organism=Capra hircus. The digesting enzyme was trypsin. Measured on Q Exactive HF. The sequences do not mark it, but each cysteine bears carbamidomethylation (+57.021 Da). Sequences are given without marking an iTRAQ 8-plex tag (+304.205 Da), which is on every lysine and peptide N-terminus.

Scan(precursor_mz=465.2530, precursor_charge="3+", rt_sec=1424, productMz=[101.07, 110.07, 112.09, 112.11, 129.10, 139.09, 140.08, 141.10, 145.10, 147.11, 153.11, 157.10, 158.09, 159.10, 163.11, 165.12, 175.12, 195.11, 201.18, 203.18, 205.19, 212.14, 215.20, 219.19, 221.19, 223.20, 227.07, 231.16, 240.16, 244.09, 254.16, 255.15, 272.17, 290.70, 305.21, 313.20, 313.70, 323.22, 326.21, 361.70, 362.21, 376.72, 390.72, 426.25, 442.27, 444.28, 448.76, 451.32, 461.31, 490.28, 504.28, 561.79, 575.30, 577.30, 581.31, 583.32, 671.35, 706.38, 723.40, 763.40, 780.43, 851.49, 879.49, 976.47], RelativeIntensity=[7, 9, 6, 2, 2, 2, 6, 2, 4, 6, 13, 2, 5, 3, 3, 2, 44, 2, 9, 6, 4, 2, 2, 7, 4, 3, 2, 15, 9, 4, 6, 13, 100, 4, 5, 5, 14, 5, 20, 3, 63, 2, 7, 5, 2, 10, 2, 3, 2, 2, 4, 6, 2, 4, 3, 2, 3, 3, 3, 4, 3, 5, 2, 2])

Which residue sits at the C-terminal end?
Arginine, symbol R.

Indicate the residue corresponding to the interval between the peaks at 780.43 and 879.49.
The distance between the peaks is 99.06, which fits the residue mass of valine (V), 99.07.

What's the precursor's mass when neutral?
1392.737 Da, calculated as (m/z − 1.00728) × 3.

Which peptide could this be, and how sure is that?
RFDGVQDPR
How sure: 0.99

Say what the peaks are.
{"101.07": "Imm-Q", "112.09": "Imm-R-NH3", "129.10": "int. GV-CO", "157.10": "int. GV", "158.09": "y(1)-NH3", "175.12": "y(1)", "231.16": "b(1)²⁺", "244.09": "int. QD", "254.16": "y(2)-H2O", "255.15": "y(2)-NH3", "272.17": "y(2)", "305.21": "intact tag", "362.21": "b(3)²⁺", "390.72": "b(4)²⁺", "461.31": "b(1)", "504.28": "b(6)²⁺", "561.79": "b(7)²⁺", "671.35": "y(6)", "706.38": "b(3)-NH3", "723.40": "b(3)", "763.40": "b(4)-NH3", "780.43": "b(4)", "879.49": "b(5)"}

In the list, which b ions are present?
b1, b3, b4, b5, b6 and b7.